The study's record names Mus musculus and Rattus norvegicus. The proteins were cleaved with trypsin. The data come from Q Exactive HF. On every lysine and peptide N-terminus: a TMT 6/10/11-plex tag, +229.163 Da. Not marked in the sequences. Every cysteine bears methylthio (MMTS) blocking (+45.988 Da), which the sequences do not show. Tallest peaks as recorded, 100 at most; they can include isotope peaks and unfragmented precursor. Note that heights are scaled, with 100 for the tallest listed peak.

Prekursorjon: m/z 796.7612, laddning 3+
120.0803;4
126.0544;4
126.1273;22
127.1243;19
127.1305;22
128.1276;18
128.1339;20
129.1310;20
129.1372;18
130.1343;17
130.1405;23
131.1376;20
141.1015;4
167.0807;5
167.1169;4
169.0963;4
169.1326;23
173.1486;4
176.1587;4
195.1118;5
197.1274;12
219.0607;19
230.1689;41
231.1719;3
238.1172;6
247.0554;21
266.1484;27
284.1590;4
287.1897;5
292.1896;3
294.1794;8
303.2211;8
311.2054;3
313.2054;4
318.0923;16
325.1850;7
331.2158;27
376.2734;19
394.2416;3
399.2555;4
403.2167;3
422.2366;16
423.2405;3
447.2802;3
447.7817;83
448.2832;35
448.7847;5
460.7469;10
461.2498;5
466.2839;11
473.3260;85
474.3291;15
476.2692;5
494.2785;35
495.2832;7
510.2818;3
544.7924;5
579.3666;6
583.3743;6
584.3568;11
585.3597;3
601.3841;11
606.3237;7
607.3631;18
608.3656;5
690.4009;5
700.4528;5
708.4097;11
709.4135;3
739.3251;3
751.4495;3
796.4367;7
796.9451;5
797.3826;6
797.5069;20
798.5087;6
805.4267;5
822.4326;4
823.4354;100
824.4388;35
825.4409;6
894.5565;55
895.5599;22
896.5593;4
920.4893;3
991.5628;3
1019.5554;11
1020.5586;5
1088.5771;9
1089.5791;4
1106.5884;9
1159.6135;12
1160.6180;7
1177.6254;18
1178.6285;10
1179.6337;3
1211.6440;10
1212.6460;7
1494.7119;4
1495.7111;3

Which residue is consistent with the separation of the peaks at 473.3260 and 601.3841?
The distance between the peaks is 128.0581, which fits the residue mass of glutamine (Q), 128.0586.

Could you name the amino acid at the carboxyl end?
K, that is, lysine.

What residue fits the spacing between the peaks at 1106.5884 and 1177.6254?
Measured gap 71.0370 versus residue mass 71.0371: a match to alanine (A).

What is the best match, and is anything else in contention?
TYITDPVSAPCAPPVQPK
Assignment confidence: 99%
Other contenders: nothing close

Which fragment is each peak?
126.13 = tag reporter; 127.12 = tag reporter; 127.13 = tag reporter; 128.13 = tag reporter; 128.13 = tag reporter; 129.13 = tag reporter; 129.14 = tag reporter; 130.13 = tag reporter; 130.14 = tag reporter; 131.14 = tag reporter; 141.10 = int AP-CO; 167.12 = int PP-CO; 169.10 = int AP; 169.13 = int PV-CO; 195.11 = int PP; 197.13 = int PV; 219.06 = int PC-CO; 230.17 = cleaved tag; 231.17 = cleaved tag 13C; 247.06 = int PC; 266.15 = int APP; 284.16 = int PVS; 294.18 = int PPV; 303.22 = a1; 318.09 = int APC; 325.19 = int PVQ; 331.22 = b1; 376.27 = y1; 399.26 = y5²⁺; 422.24 = int PPVQ; 423.24 = int PPVQ 13C; 447.78 = y6²⁺; 448.28 = y6²⁺ 13C; 448.78 = y6²⁺ 13C2; 466.28 = a2; 473.33 = y2; 474.33 = y2 13C; 476.27 = b2-H2O; 494.28 = b2; 495.28 = b2 13C; 579.37 = a3; 583.37 = y3-H2O; 584.36 = y3-NH3; 585.36 = y3-NH3 13C; 601.38 = y3; 606.32 = y9²⁺; 607.36 = b3; 608.37 = b3 13C; 690.40 = b4-H2O; 700.45 = y4; 708.41 = b4; 709.41 = b4 13C; 805.43 = b5-H2O; 823.44 = b5; 824.44 = b5 13C; 825.44 = b5 13C2; 894.56 = y6; 895.56 = y6 13C; 896.56 = y6 13C2; 920.49 = b6; 991.56 = a7; 1019.56 = b7; 1020.56 = b7 13C; 1088.58 = b8-H2O; 1089.58 = b8-H2O 13C; 1106.59 = b8; 1159.61 = b9-H2O; 1160.62 = b9-H2O 13C; 1177.63 = b9; 1178.63 = b9 13C; 1179.63 = b9 13C2; 1211.64 = y9; 1212.65 = y9 13C; 1494.71 = b12; 1495.71 = b12 13C

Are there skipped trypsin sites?
Zero missed sites.

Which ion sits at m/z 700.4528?
It is y4 at m/z 700.4528: the last 4 residues (VQPK), charge 1+.

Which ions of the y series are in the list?
y1, y2, y3, y4, y5, y6 and y9.

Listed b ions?
b1, b2, b3, b4, b5, b6, b7, b8, b9 and b12.